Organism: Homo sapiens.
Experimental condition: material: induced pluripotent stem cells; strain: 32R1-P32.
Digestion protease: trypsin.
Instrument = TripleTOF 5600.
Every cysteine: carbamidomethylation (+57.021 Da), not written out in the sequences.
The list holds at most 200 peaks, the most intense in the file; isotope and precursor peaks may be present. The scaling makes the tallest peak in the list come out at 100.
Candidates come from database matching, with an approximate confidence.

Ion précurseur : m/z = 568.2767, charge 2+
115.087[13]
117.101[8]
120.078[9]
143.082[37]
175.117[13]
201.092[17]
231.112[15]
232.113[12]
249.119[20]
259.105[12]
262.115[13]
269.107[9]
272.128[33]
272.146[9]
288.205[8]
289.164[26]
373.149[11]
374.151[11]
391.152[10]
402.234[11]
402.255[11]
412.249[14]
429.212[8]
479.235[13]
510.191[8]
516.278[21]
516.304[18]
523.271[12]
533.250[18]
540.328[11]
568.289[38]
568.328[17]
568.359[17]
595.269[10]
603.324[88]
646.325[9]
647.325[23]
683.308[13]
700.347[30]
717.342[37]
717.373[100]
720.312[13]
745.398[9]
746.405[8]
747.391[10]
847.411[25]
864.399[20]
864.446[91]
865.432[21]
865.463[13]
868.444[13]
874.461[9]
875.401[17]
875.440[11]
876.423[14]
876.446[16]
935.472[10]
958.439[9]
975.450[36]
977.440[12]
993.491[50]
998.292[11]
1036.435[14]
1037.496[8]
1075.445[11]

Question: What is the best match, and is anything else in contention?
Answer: AAEFNSNLNR - 99%

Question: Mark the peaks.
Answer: 115.087 -> a2; 120.078 -> F immonium; 143.082 -> b2; 175.117 -> y1; 201.092 -> int. AE; 272.128 -> b3; 289.164 -> y2; 402.255 -> y3; 429.212 -> int. NSNL; 516.304 -> y4; 533.250 -> b5; 568.289 -> p++; 603.324 -> y5; 700.347 -> y6-NH3; 717.373 -> y6; 847.411 -> b8; 864.446 -> y7; 993.491 -> y8

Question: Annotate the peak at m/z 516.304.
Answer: Assignment for m/z 516.304: y4, i.e. the last 4 residues (NLNR), charge 1+.

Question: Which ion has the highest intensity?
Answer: You are looking at y6 at m/z 717.373, which corresponds to the last 6 residues (NSNLNR), charge 1+.